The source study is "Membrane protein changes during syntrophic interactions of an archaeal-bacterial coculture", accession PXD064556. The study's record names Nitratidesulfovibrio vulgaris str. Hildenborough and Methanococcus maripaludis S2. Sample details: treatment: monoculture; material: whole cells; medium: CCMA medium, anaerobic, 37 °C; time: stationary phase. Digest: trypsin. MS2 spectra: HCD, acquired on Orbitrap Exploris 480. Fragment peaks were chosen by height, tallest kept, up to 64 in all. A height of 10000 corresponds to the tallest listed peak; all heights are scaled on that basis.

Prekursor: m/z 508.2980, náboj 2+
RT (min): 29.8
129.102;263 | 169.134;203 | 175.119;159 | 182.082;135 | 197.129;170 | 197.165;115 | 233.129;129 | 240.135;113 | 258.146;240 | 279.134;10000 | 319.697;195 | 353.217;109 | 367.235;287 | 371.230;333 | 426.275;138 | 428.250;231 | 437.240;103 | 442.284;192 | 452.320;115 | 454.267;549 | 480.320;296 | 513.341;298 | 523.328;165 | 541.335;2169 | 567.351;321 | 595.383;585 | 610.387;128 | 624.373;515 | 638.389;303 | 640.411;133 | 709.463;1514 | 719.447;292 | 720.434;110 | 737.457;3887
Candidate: KEIGLPVPY (prob. 0.75); KELGLPVPY (prob. 0.25)
Observed mass: 1014.581 Da
Peak labels, assuming the first:
- 169.134: int PV-28
- 182.082: y1
- 197.129: int PV
- 240.135: b2-18
- 258.146: b2
- 279.134: y2
- 319.697: b6^2
- 353.217: b3-18
- 367.235: int GLPV
- 371.230: b3
- 428.250: b4
- 513.341: a5
- 523.328: b5-18
- 541.335: b5
- 638.389: b6
- 709.463: a7
- 719.447: b7-18
- 720.434: b7-17
- 737.457: b7